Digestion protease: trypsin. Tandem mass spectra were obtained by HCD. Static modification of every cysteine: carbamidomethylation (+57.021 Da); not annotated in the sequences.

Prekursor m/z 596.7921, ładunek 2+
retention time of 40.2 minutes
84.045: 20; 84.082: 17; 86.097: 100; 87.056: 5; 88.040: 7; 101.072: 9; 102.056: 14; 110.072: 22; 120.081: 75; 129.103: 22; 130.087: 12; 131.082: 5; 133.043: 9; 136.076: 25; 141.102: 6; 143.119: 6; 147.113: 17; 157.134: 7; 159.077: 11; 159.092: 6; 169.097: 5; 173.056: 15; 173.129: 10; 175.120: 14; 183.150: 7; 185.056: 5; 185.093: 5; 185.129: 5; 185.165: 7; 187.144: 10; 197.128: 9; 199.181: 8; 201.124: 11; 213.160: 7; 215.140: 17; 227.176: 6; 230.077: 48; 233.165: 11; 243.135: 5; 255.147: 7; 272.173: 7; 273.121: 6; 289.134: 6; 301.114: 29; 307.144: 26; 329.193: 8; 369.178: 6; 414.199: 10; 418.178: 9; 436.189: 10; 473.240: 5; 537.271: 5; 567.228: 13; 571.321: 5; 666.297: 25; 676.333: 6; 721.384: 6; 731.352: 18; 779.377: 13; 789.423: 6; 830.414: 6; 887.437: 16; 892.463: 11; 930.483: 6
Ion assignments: 147.113 (y1) | 307.144 (y2) | 436.189 (y3) | 567.228 (y4) | 666.297 (y5) | 779.377 (y6) | 892.463 (y7) | 173.056 (b2) | 230.077 (b3) | 301.114 (b4) | 414.199 (b5) | 129.103 (y1-H2O) | 130.087 (y1-NH3) | 289.134 (y2-H2O) | 418.178 (y3-H2O) | 88.040 (a1) | 273.121 (a4) | 157.134 (int. AL-CO) | 185.129 (int. AL) | 185.165 (int. IV-CO) | 199.181 (int. LI-CO) | 213.160 (int. IV) | 227.176 (int. LI) | 84.045 (E-H2O immonium) | 84.082 (K-NH3 immonium) | 86.097 (L/I immonium) | 102.056 (E immonium) | 133.043 (C(cam) immonium)
Match: DGGALIVMECK
ID confidence: 99%
Runners-up: n/a
Molecular formula: C49H85N13O17S2
Backbone bonds with an ion: 9 of 10